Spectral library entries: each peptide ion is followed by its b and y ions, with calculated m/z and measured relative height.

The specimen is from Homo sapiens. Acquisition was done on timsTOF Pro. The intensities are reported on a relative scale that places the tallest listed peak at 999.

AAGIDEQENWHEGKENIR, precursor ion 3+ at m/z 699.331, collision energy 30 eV
200.103  696 "b3",
313.187  418 "b4",
402.246  647 "y3",
423.227  229 "y7 2+",
428.214  410 "b5",
491.757  868 "y8 2+",
531.289  442 "y4",
584.797  467 "y9 2+",
641.818  188 "y10 2+",
659.383  352 "y5",
706.339  483 "y11 2+",
716.405  180 "y6",
770.369  802 "y12 2+",
814.358  270 "b8",
834.890  156 "y13 2+",
845.448  172 "y7",
892.403  999 "y14 2+",
948.945  98 "y15 2+",
977.456  590 "y16 2+",
982.506  156 "y8",
1114.480  164 "b10",
1168.586  262 "y9",
1282.629  401 "y10"

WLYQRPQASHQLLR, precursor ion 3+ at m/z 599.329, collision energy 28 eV
300.171  429 "b2",
463.234  367 "b3",
525.296  617 "y9 2+",
529.346  390 "y4",
603.347  710 "y10 2+",
666.405  70 "y5",
667.376  492 "y11 2+",
747.394  94 "b5",
748.908  804 "y12 2+",
805.450  999 "y13 2+",
824.474  578 "y7",
1049.585  164 "y9"

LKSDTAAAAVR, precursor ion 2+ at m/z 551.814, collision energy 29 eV
242.186  201 "b2",
274.187  120 "y2",
329.218  252 "b3",
345.224  126 "y3",
416.262  582 "y4",
444.245  192 "b4",
487.299  69 "y5",
545.293  117 "b5",
558.336  294 "y6",
616.330  174 "b6",
659.383  531 "y7",
687.367  114 "b7",
758.404  456 "b8",
774.410  150 "y8",
861.442  999 "y9",
928.510  120 "b10"

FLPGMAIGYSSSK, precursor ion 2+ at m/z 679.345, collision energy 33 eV
261.160  999 "b2",
408.209  442 "y4",
628.294  903 "y6",
741.378  711 "y7",
812.415  192 "y8",
1097.530  922 "y11"

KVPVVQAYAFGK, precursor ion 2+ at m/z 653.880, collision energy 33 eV
228.171  251 "b2",
351.203  613 "y3",
422.240  325 "y4",
523.360  107 "b5",
585.303  130 "y5",
656.340  321 "y6",
722.456  56 "b7",
784.399  288 "y7",
883.467  795 "y8",
885.519  46 "b8",
956.556  84 "b9",
982.536  177 "y9",
1079.588  999 "y10",
1160.646  158 "b11",
1178.657  321 "y11"